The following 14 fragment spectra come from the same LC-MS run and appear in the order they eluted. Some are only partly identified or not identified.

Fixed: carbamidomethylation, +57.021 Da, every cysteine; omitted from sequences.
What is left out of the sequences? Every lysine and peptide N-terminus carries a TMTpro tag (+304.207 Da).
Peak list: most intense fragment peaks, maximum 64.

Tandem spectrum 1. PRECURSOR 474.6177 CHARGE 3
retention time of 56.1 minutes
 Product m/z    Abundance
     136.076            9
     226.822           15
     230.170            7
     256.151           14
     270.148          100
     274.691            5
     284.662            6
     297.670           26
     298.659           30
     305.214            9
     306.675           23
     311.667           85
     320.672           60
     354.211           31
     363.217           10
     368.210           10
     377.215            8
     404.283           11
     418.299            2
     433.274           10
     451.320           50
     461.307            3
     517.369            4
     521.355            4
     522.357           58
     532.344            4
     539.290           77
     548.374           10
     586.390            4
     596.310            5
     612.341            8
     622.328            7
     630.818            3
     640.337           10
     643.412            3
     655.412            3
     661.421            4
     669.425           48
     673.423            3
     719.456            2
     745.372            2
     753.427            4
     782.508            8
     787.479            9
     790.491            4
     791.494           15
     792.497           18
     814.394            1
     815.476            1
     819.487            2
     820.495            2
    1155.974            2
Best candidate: D(-h2o)HTLFAK
Assignment confidence: fairly confident, 90%
Modified residues: dehydration on D1
Precursor mass error: -0.8 ppm
Backbone bonds with an ion: 5 of 6
Annotated peaks:
- y1, 451.320
- y2, 522.357
- y3, 669.425
- y4, 782.508
- b2, 539.290
- b2^2, 270.148
- b3, 640.337
- b3^2, 320.672
- b4, 753.427
- b4^2, 377.215
- y5-18^2, 433.274
- b3-18, 622.328
- b3-18^2, 311.667
- b4-18^2, 368.210
- a3, 612.341
- cleaved tag, 305.214

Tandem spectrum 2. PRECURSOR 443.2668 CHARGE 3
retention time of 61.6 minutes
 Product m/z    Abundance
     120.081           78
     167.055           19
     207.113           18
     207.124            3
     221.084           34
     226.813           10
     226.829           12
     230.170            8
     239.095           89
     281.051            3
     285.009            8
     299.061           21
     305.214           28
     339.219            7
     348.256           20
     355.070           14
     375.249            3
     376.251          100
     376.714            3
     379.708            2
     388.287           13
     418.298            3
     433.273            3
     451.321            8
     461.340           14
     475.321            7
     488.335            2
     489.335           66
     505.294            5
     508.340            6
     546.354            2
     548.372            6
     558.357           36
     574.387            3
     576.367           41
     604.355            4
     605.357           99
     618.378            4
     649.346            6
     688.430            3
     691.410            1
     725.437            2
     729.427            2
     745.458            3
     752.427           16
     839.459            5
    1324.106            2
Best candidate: AISFD(-h2o)GK
Assignment confidence: fairly confident, 90%
Modified residues: dehydration on D5
Precursor mass error: -0.5 ppm
Backbone bonds with an ion: 6 of 6
Annotated peaks:
- y1, 451.321
- y2, 508.340
- y3, 605.357
- y4, 752.427
- y4^2, 376.714
- y5, 839.459
- b1, 376.251
- b2, 489.335
- b3, 576.367
- b3-18, 558.357
- a1, 348.256
- a2, 461.340
- a3, 548.372
- imm. F, 120.081
- cleaved tag, 305.214

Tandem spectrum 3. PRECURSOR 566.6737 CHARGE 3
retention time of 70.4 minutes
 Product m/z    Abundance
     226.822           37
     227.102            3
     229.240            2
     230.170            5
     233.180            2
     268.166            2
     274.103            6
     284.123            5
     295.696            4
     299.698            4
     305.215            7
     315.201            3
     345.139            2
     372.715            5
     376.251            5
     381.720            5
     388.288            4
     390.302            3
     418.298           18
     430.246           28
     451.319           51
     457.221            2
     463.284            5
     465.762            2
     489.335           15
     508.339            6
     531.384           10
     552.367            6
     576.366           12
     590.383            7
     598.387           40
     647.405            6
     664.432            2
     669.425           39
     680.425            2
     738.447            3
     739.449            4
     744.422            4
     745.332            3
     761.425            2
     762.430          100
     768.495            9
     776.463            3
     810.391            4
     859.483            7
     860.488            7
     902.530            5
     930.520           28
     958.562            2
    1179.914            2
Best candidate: IATGDPAVAFK
Assignment confidence: confident, 99%
Modified residues: only the fixed ones
Precursor mass error: -1.0 ppm
Backbone bonds with an ion: 10 of 10
Annotated peaks:
- y1, 451.319
- y2, 598.387
- y2^2, 299.698
- y3, 669.425
- y4, 768.495
- b1, 418.298
- b2, 489.335
- b3, 590.383
- b4, 647.405
- b5, 762.430
- b6, 859.483
- b7, 930.520
- b5-18, 744.422
- a1, 390.302
- a7, 902.530
- PAV internal, 268.166
- TGD internal, 274.103
- DPA internal, 284.123
- ATGD internal, 345.139
- cleaved tag, 305.215
- b6 isotope, 860.488

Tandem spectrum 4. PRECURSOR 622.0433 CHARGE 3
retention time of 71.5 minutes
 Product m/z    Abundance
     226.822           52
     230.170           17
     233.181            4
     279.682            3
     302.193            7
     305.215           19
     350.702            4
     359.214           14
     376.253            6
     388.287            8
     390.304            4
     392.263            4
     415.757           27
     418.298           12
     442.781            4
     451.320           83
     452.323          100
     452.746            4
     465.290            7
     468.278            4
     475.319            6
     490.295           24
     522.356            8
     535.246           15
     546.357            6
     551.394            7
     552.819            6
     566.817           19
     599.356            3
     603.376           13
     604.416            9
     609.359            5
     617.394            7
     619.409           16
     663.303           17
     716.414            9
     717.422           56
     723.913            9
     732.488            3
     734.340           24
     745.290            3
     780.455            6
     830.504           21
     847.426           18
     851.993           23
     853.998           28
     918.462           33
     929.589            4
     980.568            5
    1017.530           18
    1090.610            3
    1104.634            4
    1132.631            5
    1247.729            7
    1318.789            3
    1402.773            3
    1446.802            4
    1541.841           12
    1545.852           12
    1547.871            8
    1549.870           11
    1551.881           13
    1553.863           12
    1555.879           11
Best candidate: LQAPVAPELPAK and a sodium ion in place of a proton (+21.982 Da), position not fixed by the fragments
Assignment confidence: fairly confident, 90%
Annotated peaks:
- y1, 451.320
- y2, 522.356
- y3, 619.409
- y4, 732.488
- y6, 980.568
- y9, 1247.729
- y11^2, 723.913
- b1, 418.298
- b2, 546.357
- b3, 617.394
- b8, 1132.631
- a1, 390.304
- a8, 1104.634
- cleaved tag, 305.215

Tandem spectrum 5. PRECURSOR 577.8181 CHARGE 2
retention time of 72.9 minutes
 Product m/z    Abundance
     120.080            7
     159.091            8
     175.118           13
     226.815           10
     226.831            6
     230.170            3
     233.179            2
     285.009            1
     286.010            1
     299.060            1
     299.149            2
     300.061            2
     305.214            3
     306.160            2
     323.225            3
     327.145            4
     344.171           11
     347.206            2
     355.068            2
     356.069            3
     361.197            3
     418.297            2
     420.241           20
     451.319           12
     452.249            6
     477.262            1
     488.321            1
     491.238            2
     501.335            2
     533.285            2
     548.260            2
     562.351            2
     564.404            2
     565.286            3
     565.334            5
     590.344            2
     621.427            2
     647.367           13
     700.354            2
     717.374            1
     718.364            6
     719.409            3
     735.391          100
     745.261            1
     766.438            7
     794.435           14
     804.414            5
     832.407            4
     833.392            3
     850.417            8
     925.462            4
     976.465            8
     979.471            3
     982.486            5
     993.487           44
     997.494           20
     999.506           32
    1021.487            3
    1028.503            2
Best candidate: N(deam)GLGFWR
Assignment confidence: confident, 99%
Modified residues: deamidation on N1
Precursor mass error: +1.0 ppm
Backbone bonds with an ion: 6 of 6
Annotated peaks:
- y1, 175.118
- y2, 361.197
- y4, 565.286
- y6, 735.391
- b1, 420.241
- b2, 477.262
- b3, 590.344
- b4, 647.367
- b5, 794.435
- y2-17, 344.171
- y3-17, 491.238
- y4-17, 548.260
- y6-17, 718.364
- a3, 562.351
- a5, 766.438
- imm. F, 120.080
- imm. W, 159.091
- cleaved tag, 305.214

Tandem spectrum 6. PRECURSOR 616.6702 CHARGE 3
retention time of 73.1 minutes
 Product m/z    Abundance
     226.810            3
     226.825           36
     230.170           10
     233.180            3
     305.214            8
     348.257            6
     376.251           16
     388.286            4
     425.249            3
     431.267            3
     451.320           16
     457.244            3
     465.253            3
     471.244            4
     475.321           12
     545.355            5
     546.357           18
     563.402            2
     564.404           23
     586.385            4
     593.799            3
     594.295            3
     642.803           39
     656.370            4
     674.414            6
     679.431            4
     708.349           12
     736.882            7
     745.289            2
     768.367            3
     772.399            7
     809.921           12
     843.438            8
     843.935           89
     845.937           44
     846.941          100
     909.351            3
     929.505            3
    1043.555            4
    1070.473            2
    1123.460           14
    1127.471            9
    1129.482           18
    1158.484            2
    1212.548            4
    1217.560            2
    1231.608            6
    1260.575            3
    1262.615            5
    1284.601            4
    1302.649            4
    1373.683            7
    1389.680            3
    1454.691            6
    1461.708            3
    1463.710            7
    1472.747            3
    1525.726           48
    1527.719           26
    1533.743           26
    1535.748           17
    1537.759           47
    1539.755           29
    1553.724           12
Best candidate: AVAAGMNPMDLK plus a sodium ion in place of a proton (+21.982 Da), site not determined
Assignment confidence: fairly confident, 90%
Annotated peaks:
- y1, 451.320
- y2, 564.404
- y5, 929.505
- y5^2, 465.253
- y6, 1043.555
- y8, 1231.608
- y9, 1302.649
- y10, 1373.683
- y11, 1472.747
- y11^2, 736.882
- b1, 376.251
- b2, 475.321
- b3, 546.357
- b5, 674.414
- b10, 1284.601
- a1, 348.257
- cleaved tag, 305.214

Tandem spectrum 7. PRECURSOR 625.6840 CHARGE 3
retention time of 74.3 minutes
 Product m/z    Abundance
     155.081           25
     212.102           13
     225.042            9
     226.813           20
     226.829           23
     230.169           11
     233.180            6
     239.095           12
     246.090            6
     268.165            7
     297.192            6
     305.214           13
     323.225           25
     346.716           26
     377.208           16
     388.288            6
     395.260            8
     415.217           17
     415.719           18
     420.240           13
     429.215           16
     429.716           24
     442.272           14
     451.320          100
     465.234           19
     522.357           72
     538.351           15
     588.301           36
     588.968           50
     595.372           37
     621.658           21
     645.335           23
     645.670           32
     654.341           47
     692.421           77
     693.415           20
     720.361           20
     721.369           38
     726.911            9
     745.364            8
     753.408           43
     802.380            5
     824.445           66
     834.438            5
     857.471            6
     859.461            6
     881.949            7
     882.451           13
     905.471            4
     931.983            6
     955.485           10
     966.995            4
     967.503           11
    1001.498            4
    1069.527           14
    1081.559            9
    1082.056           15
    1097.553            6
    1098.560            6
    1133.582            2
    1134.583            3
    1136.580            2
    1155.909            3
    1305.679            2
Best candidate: DSFVAMNLPGSK picked at isotope +1
Assignment confidence: tentative, 50%
Close rivals: DSFVAMNIPGSK picked at isotope +1 (tentative, 50%)
Annotated peaks (first sequence):
- y1, 451.320
- y2, 538.351
- y3, 595.372
- y4, 692.421
- y4^2, 346.716
- b1, 420.240
- b3, 654.341
- b4, 753.408
- b5, 824.445
- b6, 955.485
- b7, 1069.527
- LPG internal, 268.165
- cleaved tag, 305.214

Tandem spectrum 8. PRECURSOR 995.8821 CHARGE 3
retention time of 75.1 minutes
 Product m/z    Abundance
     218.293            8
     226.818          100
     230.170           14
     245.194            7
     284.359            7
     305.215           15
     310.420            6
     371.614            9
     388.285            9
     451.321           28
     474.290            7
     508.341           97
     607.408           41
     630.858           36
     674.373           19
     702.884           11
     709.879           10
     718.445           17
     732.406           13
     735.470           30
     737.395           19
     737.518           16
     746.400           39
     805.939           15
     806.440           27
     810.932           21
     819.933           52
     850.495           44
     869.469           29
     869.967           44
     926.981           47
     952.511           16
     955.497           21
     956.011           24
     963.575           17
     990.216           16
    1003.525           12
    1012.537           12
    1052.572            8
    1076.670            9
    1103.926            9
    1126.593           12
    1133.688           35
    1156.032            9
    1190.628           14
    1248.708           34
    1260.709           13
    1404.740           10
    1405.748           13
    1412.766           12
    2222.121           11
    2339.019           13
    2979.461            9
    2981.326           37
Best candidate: KYGTSDSGSFVN(deam)GLLDQVGK
Assignment confidence: confident, 99%
Modified residues: deamidation on N12
Precursor mass error: -1.1 ppm
Backbone bonds with an ion: 15 of 19
Annotated peaks:
- y1, 451.321
- y2, 508.341
- y3, 607.408
- y4, 735.470
- y5, 850.495
- y6, 963.575
- y7, 1076.670
- y8, 1133.688
- y9, 1248.708
- b1, 737.518
- b6, 1260.709
- b6^2, 630.858
- b7^2, 674.373
- b8^2, 702.884
- b9^2, 746.400
- b10^2, 819.933
- b11^2, 869.469
- b12^2, 926.981
- b13^2, 955.497
- y4-17, 718.445
- b9-18^2, 737.395
- b10-18^2, 810.932
- b14-17^2, 1003.525
- precursor-17^3, 990.216
- cleaved tag, 305.215
- b11^2 isotope, 869.967

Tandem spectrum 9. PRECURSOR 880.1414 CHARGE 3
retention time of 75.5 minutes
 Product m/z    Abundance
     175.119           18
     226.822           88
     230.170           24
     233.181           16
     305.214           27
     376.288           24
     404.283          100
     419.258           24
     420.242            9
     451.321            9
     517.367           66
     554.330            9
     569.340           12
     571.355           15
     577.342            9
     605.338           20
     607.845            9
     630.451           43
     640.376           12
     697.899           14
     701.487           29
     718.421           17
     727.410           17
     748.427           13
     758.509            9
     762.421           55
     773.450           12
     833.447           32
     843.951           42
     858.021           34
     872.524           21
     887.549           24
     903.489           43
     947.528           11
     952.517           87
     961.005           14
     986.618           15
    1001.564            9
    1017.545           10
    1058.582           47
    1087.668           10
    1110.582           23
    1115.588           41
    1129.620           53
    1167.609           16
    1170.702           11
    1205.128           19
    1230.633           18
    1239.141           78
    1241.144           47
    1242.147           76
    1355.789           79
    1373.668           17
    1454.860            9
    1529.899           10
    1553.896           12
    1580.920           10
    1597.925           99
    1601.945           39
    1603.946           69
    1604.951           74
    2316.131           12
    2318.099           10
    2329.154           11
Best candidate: NWIDKEEYPQSAAID(-h2o)LR
Assignment confidence: fairly confident, 85%
Modified residues: dehydration on D15
Precursor mass error: -0.9 ppm
Backbone bonds with an ion: 12 of 16
Annotated peaks:
- y1, 175.119
- y5, 569.340
- y6, 640.376
- y7, 727.410
- y9, 952.517
- y10, 1115.588
- y12, 1373.668
- y13^2, 903.489
- y14^2, 961.005
- y15^2, 1017.545
- y16^2, 1110.582
- b1, 419.258
- b2, 605.338
- b3, 718.421
- b4, 833.447
- b6^2, 697.899
- b7^2, 762.421
- b8^2, 843.951
- a2, 577.342
- cleaved tag, 305.214

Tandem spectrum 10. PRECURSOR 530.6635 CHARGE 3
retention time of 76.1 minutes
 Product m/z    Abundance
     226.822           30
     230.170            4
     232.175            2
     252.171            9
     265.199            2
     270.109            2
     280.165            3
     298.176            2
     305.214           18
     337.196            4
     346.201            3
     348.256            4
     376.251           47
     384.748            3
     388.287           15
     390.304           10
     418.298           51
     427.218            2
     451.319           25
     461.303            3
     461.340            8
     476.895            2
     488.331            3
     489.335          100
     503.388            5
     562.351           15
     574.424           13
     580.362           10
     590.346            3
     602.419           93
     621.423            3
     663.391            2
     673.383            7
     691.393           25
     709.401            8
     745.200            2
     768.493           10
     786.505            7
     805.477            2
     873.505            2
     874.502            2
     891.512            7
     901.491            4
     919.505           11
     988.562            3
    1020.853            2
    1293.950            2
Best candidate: none found

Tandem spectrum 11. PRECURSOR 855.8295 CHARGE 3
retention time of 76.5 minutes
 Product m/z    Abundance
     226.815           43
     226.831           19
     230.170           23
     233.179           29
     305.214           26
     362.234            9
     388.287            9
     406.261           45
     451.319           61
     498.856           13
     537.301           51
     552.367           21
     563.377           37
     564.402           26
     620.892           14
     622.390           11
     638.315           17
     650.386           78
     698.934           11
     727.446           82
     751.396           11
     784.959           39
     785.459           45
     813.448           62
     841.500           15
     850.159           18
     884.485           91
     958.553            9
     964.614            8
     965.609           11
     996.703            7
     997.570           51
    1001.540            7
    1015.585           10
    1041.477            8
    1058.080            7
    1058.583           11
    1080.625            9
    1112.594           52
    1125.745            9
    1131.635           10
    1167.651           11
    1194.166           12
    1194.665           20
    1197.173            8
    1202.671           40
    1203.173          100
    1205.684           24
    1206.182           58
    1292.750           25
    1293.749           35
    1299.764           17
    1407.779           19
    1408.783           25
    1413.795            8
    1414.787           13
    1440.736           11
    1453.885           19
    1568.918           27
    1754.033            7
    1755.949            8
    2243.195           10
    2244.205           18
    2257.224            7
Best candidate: TMLYAIN(deam)GGVDEKLK
Assignment confidence: confident, 99%
Modified residues: deamidation on N7
Precursor mass error: -1.5 ppm
Backbone bonds with an ion: 13 of 14
Annotated peaks:
- y1, 451.319
- y2, 564.402
- y3, 996.703
- y3^2, 498.856
- y4, 1125.745
- y4^2, 563.377
- y5^2, 620.892
- y7^2, 698.934
- y8, 1453.885
- y8^2, 727.446
- y9, 1568.918
- y9^2, 784.959
- y10^2, 841.500
- y12^2, 958.553
- b1, 406.261
- b2, 537.301
- b3, 650.386
- b4, 813.448
- b5, 884.485
- b6, 997.570
- b7, 1112.594
- b11, 1440.736
- b13^2, 1001.540
- b14^2, 1058.080
- a3, 622.390
- a4, 785.459
- precursor-17^3, 850.159
- cleaved tag, 305.214
- b14^2 isotope, 1058.583

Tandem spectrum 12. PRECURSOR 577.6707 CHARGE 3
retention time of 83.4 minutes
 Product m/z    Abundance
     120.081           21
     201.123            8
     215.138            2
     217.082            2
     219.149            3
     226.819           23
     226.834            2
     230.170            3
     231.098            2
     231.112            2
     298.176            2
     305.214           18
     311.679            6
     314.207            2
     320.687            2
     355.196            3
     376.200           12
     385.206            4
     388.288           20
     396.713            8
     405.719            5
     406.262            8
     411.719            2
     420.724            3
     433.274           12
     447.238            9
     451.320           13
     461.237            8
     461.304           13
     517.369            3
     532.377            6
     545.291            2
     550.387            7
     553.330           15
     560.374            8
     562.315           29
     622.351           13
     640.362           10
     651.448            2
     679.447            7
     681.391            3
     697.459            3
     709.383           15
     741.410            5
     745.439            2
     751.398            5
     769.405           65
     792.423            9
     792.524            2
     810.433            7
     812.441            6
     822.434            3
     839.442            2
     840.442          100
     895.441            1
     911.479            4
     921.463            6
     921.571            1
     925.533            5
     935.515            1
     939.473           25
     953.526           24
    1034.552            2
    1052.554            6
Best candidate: unidentified

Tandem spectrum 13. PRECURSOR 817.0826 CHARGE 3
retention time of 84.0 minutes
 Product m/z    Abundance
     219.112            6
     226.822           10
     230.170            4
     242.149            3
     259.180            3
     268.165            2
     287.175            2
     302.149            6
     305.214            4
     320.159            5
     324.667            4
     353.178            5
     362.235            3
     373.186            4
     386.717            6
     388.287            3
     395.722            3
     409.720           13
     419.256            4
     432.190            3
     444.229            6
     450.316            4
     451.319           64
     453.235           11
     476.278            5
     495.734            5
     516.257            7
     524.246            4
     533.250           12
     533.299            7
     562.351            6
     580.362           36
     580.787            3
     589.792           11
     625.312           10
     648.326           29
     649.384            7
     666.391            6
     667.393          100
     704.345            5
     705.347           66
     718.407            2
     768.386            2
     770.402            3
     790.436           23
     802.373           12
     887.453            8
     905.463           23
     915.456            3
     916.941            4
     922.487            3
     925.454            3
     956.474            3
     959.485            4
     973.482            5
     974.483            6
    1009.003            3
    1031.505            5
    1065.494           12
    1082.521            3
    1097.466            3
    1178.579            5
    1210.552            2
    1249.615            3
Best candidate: GGGDGISGCLASAVMCAEK picked at isotope +1
Assignment confidence: tentative, 40%
Close rivals: GGGDGISCGLASAVMCAEK picked at isotope +1 (doubtful, 35%)
Annotated peaks (first sequence):
- y1, 451.319
- y2, 580.362
- b1, 362.235
- b2, 419.256
- b3, 476.278
- b5, 648.326
- b8, 905.463
- b9, 1065.494
- b10, 1178.579
- b11, 1249.615
- y2-18, 562.351
- b8-18, 887.453
- CLAS internal, 432.190
- cleaved tag, 305.214

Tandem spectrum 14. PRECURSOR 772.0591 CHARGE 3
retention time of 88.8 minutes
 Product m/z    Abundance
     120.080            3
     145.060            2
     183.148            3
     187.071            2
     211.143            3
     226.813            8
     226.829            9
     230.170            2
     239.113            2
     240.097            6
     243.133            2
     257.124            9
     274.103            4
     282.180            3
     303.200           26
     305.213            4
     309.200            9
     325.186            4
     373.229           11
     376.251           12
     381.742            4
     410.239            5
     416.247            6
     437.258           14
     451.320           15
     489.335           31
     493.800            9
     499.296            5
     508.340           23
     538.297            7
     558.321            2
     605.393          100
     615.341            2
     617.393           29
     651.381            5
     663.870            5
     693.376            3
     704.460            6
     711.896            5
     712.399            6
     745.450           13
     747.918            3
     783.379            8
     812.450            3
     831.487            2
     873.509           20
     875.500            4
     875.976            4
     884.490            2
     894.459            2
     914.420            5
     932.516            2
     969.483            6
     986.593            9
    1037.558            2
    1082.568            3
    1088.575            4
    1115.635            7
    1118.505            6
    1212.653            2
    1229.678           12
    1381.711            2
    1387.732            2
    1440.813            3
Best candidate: EAYDMFGIIFEGHPNLR picked at isotope +1
Assignment confidence: fairly confident, 85%
Modified residues: only the fixed ones
Backbone bonds with an ion: 7 of 16
Annotated peaks:
- y4, 499.296
- y6, 693.376
- y8, 969.483
- y9, 1082.568
- b4, 783.379
- b5, 914.420
- b7, 1118.505
- imm. F, 120.080
- cleaved tag, 305.213

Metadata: The digestion used trypsin. Instrument of acquisition: Orbitrap Fusion Lumos.